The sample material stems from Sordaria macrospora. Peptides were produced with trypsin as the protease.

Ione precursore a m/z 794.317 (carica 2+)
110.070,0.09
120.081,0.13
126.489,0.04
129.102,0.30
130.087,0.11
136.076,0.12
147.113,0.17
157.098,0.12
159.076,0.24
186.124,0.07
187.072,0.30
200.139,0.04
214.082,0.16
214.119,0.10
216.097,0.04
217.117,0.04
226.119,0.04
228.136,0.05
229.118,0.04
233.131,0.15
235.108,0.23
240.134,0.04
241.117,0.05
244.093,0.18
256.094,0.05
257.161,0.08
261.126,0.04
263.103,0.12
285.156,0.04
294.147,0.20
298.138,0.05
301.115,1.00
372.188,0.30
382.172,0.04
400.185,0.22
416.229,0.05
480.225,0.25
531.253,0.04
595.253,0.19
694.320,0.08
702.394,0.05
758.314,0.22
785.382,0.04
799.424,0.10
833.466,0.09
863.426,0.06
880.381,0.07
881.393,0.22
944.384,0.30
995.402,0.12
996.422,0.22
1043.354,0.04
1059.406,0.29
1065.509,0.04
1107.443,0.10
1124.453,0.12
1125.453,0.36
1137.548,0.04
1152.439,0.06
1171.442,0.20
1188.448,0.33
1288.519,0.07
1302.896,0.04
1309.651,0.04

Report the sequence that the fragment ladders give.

Precursor (2+) at m/z 794.317: neutral mass 1586.619 Da.

y ladder, read from the C-terminal end, beginning with water plus a proton (19.018):
y1 147.113: +128.095 = K
y2 294.147: +147.034 = M(+15.99)
y3 480.225: +186.078 = W
y4 595.253: +115.028 = D
y5 758.314: +163.061 = Y
y? 944.384: +186.070 = a gap that may be W, or A + D, or E + G (this step gives no order)
y? 1059.406: +115.022 = D
y? 1188.448: +129.042 = E
The gap from the last y ion to the whole peptide (MH+) is 399.18, which corresponds to residues not identified by this step

b fragments, read from the N-terminus, starting with one proton (1.007):
b? 187.072: +186.065 = a gap that may be W, or A + D, or E + G (this step gives no order)
b? 244.093: +57.021 = G
b? 301.115: +57.022 = G
b? 400.185: +99.070 = V

From these steps alone: <186.065>GGVED<186.070>YDWM[+15.9949]K.

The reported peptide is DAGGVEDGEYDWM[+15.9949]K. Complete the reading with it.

Gap 186.065 -> DA (186.064)
Gap 186.070 -> GE (186.064)
Its calculated mass is 1586.620 Da, and the precursor gives 1586.619.

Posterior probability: 99%
Peak labels: 147.113 (y1) | 294.147 (y2) | 480.225 (y3) | 595.253 (y4) | 758.314 (y5) | 944.384 (y7) | 1059.406 (y8) | 1188.448 (y9) | 187.072 (b2) | 244.093 (b3) | 301.115 (b4) | 400.185 (b5) | 129.102 (y1-H2O) | 130.087 (y1-NH3) | 416.229 (y3-CH4SO) | 531.253 (y4-CH4SO) | 694.320 (y5-CH4SO) | 880.381 (y7-CH4SO) | 1124.453 (y9-CH4SO) | 382.172 (b5-H2O) | 159.076 (a2) | 216.097 (a3) | 372.188 (a5) | 157.098 (int. GV) | 214.119 (int. GGV) | 229.118 (int. VE) | 285.156 (int. AGGV) | 136.076 (immonium Y)